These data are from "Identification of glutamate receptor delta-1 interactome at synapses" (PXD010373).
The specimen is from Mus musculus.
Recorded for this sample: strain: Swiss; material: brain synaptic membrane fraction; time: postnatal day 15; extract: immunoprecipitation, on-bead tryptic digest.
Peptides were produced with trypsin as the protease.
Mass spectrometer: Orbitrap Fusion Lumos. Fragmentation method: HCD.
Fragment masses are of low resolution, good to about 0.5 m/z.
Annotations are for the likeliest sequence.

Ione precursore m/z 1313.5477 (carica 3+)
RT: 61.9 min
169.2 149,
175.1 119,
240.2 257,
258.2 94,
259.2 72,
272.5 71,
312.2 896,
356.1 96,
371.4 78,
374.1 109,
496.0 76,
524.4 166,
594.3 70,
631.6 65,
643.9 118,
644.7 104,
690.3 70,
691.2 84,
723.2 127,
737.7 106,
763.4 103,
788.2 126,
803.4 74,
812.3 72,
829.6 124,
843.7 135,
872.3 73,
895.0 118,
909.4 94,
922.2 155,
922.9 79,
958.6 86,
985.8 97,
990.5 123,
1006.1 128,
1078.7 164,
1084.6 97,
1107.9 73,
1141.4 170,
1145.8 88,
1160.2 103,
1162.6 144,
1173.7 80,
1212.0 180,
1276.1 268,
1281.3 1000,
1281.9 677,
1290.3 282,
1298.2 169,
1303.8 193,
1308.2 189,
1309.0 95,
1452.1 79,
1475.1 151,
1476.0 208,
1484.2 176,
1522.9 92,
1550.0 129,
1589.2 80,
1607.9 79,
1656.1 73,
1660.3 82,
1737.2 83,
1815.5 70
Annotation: 169.2 (b2-H2O) | 175.1 (y1) | 240.2 (b3-H2O) | 258.2 (b3) | 312.2 (y2) | 371.4 (b4) | 496.0 (b9^2) | 524.4 (y4) | 594.3 (y10-H3PO4^2) | 690.3 (y6-H3PO4) | 691.2 (y5) | 723.2 (y12-H3PO4^2) | 788.2 (y6) | 829.6 (y13^2) | 909.4 (y15-H3PO4^2) | 958.6 (y15^2) | 990.5 (b9) | 1078.7 (y17-H2O^2) | 1281.3 (precursor-H3PO4^3) | 1303.8 (y21^2) | 1475.1 (y24^2) | 1589.2 (y26-H2O^2) | 1656.1 (y27^2)
Match: VSALEEDMDDVESSEEEEEEDEKLERVPS(ph)PDHR
Match confidence: high
Chemical formula: C156H245N42O73PS
Precursor error: +0.1 ppm
Share of listed intensity explained: 45%
Bond coverage: 12 of 32
Protein's organism: Mus musculus
Precursor neutral mass: 3937.621 Da
Residues whose order the peaks leave open: V1-A3, D7-D9, D10-E12, S13-E18, D21-V27, P30-D31